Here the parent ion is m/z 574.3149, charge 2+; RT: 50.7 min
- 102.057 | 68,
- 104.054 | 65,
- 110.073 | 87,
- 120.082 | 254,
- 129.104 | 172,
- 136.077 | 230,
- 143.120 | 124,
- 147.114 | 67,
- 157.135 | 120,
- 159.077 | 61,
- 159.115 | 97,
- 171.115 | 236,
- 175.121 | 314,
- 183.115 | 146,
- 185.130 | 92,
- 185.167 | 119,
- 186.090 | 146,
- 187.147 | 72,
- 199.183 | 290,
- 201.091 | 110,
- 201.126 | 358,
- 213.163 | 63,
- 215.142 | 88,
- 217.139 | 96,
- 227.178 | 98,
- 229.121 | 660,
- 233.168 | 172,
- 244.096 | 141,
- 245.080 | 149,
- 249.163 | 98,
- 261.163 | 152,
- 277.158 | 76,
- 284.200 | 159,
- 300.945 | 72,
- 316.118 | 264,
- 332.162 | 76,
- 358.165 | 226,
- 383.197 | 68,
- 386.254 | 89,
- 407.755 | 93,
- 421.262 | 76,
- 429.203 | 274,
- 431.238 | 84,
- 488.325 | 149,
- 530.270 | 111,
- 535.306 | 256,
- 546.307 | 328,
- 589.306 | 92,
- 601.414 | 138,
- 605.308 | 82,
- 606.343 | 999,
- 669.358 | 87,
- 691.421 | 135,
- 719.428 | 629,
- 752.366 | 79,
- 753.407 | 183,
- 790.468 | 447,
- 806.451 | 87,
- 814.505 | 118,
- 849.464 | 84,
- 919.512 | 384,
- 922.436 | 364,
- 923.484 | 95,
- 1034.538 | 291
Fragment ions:
175.121  y1+
421.262  y3+
535.306  y4+
606.343  y5+
719.428  y6+
790.468  y7+
919.512  y8+
1034.538  y9+
229.121  b2+
358.165  b3+
429.203  b4+
201.126  a2+
157.135  internal-AI-CO
185.130  internal-AI
186.090  internal-AN
201.091  internal-EA
245.080  internal-DE
316.118  internal-DEA
102.057  Imm-E
120.082  Imm-F
Likeliest peptide: LDEAIANFVR
Posterior probability: 0.99
Mods: none | Molecular formula: C51H82N14O16 | Calculated monoisotopic mass: 1146.6033 Da | Explained intensity: 53% | Backbone bonds with an ion: 8 of 9 | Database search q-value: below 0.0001 | Stretches of unproven order: F8-V9

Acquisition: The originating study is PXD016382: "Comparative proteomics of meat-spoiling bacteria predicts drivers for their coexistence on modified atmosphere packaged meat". The sample: material: bacterial cells; medium: meat simulation medium; time: exponential growth phase. Proteolysis: trypsin. Fragmentation: HCD; instrument: Q Exactive HF-X.